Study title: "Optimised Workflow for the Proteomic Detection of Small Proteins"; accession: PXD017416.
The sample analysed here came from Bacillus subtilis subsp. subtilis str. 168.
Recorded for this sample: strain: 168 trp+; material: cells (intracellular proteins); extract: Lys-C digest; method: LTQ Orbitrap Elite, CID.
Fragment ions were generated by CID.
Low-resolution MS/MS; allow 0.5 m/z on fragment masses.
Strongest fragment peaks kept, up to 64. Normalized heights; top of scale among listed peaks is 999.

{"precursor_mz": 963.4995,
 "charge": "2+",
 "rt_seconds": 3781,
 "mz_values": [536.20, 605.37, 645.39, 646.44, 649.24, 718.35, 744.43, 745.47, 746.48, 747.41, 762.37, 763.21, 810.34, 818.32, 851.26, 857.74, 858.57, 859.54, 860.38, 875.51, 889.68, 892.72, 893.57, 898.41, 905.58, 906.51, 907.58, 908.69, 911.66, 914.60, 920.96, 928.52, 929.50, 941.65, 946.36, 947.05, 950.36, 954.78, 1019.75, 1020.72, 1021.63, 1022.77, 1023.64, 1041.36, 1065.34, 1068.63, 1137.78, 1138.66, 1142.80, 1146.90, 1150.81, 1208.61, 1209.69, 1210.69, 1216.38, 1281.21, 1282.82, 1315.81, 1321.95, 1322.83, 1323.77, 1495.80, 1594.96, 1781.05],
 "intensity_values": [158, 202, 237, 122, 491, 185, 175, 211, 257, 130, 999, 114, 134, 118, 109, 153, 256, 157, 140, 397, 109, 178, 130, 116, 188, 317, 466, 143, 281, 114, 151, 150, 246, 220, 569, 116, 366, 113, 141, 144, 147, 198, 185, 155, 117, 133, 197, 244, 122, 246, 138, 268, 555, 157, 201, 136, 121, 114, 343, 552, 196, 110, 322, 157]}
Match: AAYDALIADYLTNVVGEK (leaning)
What each peak is: 645.39 [y6]; 746.48 [y7]; 1022.77 [y9]; 1137.78 [y10]; 1208.61 [y11]; 1321.95 [y12]; 892.72 [y16++]; 605.37 [b6]; 718.35 [b7]; 954.78 [precursor-H2O++]; 646.44 [y6 isotope]; 747.41 [y7 isotope]